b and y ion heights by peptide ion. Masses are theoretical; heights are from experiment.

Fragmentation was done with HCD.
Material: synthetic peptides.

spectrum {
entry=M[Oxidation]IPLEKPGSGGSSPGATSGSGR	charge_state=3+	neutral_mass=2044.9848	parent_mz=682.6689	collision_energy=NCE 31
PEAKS
  Masse 175.12, Int. 2 = y1
  Masse 232.14, Int. 1 = y2
  Masse 261.13, Int. 20 = b2
  Masse 282.64, Int. 1 = y6 2+
  Masse 319.17, Int. 1 = y3
  Masse 358.18, Int. 1 = b3
  Masse 376.19, Int. 5 = y4
  Masse 395.20, Int. 27 = y9 2+
  Masse 438.71, Int. 3 = y10 2+
  Masse 463.23, Int. 9 = y5
  Masse 471.26, Int. 1 = b4
  Masse 485.26, Int. 1 = b9 2+
  Masse 564.27, Int. 12 = y6
  Masse 600.31, Int. 1 = b5
  Masse 635.31, Int. 6 = y7
  Masse 659.80, Int. 15 = y16 2+
  Masse 692.33, Int. 12 = y8
  Masse 723.85, Int. 15 = y17 2+
  Masse 788.37, Int. 7 = y18 2+
  Masse 789.38, Int. 36 = y9
  Masse 792.39, Int. 1 = b17 2+
  Masse 844.91, Int. 6 = y19 2+
  Masse 876.42, Int. 6 = y10
  Masse 893.44, Int. 100 = y20 2+
  Masse 949.98, Int. 1 = y21 2+
  Masse 963.45, Int. 3 = y11
  Masse 969.51, Int. 1 = b9
  Masse 1020.47, Int. 3 = y12
  Masse 1077.49, Int. 5 = y13
  Masse 1164.52, Int. 2 = y14
  Masse 1170.58, Int. 1 = b12
  Masse 1221.55, Int. 4 = y15
  Masse 1318.60, Int. 49 = y16
  Masse 1446.69, Int. 2 = y17
  Masse 1575.74, Int. 1 = y18
}

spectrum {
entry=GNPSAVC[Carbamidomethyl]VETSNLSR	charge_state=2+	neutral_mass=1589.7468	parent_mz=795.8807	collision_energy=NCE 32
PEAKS
  Masse 172.07, Int. 8 = b2
  Masse 175.12, Int. 6 = y1
  Masse 262.15, Int. 7 = y2
  Masse 269.12, Int. 3 = b3
  Masse 356.16, Int. 3 = b4
  Masse 375.24, Int. 2 = y3
  Masse 427.19, Int. 8 = b5
  Masse 489.28, Int. 5 = y4
  Masse 526.26, Int. 9 = b6
  Masse 533.25, Int. 3 = y9 2+
  Masse 576.31, Int. 10 = y5
  Masse 582.79, Int. 1 = y10 2+
  Masse 677.36, Int. 22 = y6
  Masse 686.29, Int. 3 = b7
  Masse 710.35, Int. 50 = y13 2+
  Masse 785.36, Int. 2 = b8
  Masse 806.40, Int. 42 = y7
  Masse 905.47, Int. 32 = y8
  Masse 1065.50, Int. 100 = y9
  Masse 1164.57, Int. 55 = y10
  Masse 1235.60, Int. 30 = y11
  Masse 1322.64, Int. 16 = y12
  Masse 1419.69, Int. 7 = y13
}

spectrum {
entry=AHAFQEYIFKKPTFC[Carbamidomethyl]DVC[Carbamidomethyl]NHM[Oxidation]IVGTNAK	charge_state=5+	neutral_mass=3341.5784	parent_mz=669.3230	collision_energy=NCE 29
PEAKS
  Masse 147.11, Int. 31 = y1
  Masse 209.10, Int. 100 = b2
  Masse 218.15, Int. 12 = y2
  Masse 278.14, Int. 7 = b5 2+
  Masse 280.14, Int. 28 = b3
  Masse 342.66, Int. 10 = b6 2+
  Masse 424.19, Int. 9 = b7 2+
  Masse 427.21, Int. 11 = b4
  Masse 490.26, Int. 33 = y5
  Masse 493.76, Int. 12 = y9 2+
  Masse 555.27, Int. 31 = b5
  Masse 589.33, Int. 33 = y6
  Masse 618.31, Int. 9 = b10 2+
  Masse 630.79, Int. 11 = y11 2+
  Masse 680.33, Int. 21 = y12 2+
  Masse 684.31, Int. 78 = b6
  Masse 702.41, Int. 27 = y7
  Masse 703.33, Int. 21 = y18 3+
  Masse 737.84, Int. 23 = y13 2+
  Masse 786.37, Int. 11 = b19 3+
  Masse 795.05, Int. 74 = y20 3+
  Masse 817.86, Int. 14 = y14 2+
  Masse 832.74, Int. 20 = y21 3+
  Masse 847.37, Int. 39 = b7
  Masse 960.46, Int. 16 = b8
  Masse 990.44, Int. 31 = y17 2+
}

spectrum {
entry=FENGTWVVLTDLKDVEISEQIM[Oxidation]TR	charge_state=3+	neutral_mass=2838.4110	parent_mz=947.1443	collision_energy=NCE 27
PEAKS
  Masse 175.12, Int. 37 = y1
  Masse 277.12, Int. 100 = b2
  Masse 423.20, Int. 21 = y3
  Masse 536.29, Int. 13 = y4
  Masse 664.34, Int. 23 = y5
  Masse 752.40, Int. 13 = b13 2+
  Masse 789.41, Int. 24 = y13 2+
  Masse 793.39, Int. 18 = y6
  Masse 880.42, Int. 86 = y7
  Masse 897.45, Int. 39 = y15 2+
  Masse 953.99, Int. 54 = y16 2+
  Masse 993.50, Int. 41 = y8
  Masse 1003.53, Int. 73 = y17 2+
  Masse 1053.06, Int. 58 = y18 2+
  Masse 1122.55, Int. 36 = y9
  Masse 1146.10, Int. 43 = y19 2+
  Masse 1196.62, Int. 14 = y20 2+
  Masse 1221.61, Int. 19 = y10
  Masse 1225.14, Int. 17 = y21 2+
  Masse 1282.16, Int. 34 = y22 2+
  Masse 1336.64, Int. 20 = y11
}

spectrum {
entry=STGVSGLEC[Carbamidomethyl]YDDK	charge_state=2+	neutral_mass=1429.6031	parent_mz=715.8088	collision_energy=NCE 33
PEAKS
  Masse 147.11, Int. 25 = y1
  Masse 189.09, Int. 23 = b2
  Masse 246.11, Int. 26 = b3
  Masse 262.14, Int. 16 = y2
  Masse 345.18, Int. 15 = b4
  Masse 377.17, Int. 12 = y3
  Masse 432.21, Int. 5 = b5
  Masse 540.23, Int. 16 = y4
  Masse 593.26, Int. 4 = y10 2+
  Masse 602.31, Int. 4 = b7
  Masse 700.26, Int. 30 = y5
  Masse 829.30, Int. 28 = y6
  Masse 942.39, Int. 15 = y7
  Masse 999.41, Int. 38 = y8
  Masse 1086.44, Int. 100 = y9
  Masse 1185.51, Int. 5 = y10
  Masse 1242.53, Int. 20 = y11
}